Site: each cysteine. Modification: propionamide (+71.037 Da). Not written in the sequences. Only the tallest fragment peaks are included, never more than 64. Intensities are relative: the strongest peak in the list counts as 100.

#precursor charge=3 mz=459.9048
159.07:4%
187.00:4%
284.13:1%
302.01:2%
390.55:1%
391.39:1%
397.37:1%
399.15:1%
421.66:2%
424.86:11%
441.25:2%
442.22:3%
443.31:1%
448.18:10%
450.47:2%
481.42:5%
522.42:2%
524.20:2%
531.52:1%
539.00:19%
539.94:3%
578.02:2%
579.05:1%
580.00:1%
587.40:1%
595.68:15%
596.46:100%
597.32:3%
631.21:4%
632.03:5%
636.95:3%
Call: DADDIFVGEIRK
Reliability: high, 90%
Modifications: none; Formula: C60H96N16O21; Calculated monoisotopic mass: 1376.6936 Da; Mass error: -0.7 ppm; Explained intensity: 70%; Bond coverage: 5 of 11; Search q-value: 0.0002; Precursor neutral mass: 1376.693 Da
Fragment matches: 424.86 is y7²⁺, 481.42 is y8²⁺ +I, 539.00 is y9²⁺ +D, 596.46 is y10²⁺ +D, 632.03 is y11²⁺ +A, 187.00 is b2 +DA, 302.01 is b3 +D, 159.07 is a2

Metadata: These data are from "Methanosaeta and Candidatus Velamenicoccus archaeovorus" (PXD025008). Conditions of this sample: run type: fraction series; organism: Methanosaeta and Candidatus Velamenicoccus archaeovorus (enrichment culture); material: cells; medium: methanogenic medium with limonene as carbon source; extract: 10 000 S pellet (10kS cells); fraction: gel slice 02. Proteins were digested with trypsin. Run on LTQ Orbitrap Velos, fragmented with CID. The fragment scans are low resolution (about ±0.5 m/z).